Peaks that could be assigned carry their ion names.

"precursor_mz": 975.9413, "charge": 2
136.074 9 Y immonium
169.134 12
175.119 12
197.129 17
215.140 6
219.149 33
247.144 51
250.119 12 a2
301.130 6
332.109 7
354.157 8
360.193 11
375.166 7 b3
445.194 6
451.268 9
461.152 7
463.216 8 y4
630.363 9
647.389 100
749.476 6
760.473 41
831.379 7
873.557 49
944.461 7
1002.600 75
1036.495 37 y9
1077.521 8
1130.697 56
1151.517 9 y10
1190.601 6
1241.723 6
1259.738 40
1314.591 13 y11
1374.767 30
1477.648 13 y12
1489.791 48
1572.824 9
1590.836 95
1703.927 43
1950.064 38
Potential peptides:
1. NYPVYYDPFDTISDNK 0.90
Chemical formula: C90H123N19O30
Monoisotopic mass: 1949.8683 Da
Intensity explained: 11%
Bond coverage: 6 of 15
From protein: DUF1007 family protein (FUT82_08485, A0A0B7GTT6)
Location: 173-188
Precursor neutral mass: 1949.868 Da
Order taken from the database: N1-P3, P8-I12, S13-K16
Likely also present: VFITDDEKELLPVYLR [z=2] - 175.119 y1, 247.144 b2, 451.268 y3, 647.389 y5, 760.473 y6, 873.557 y7, 1002.600 y8, 1130.697 y9, 1190.601 b10, 1259.738 y10, 1374.767 y11, 1489.791 y12, 1590.836 y13, 1703.927 y14

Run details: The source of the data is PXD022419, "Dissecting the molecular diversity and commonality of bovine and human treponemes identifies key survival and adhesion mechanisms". Recorded for this sample: organism: Treponema phagedenis; material: cell pellet. Proteins were cut into peptides with trypsin. Data were collected on Q Exactive.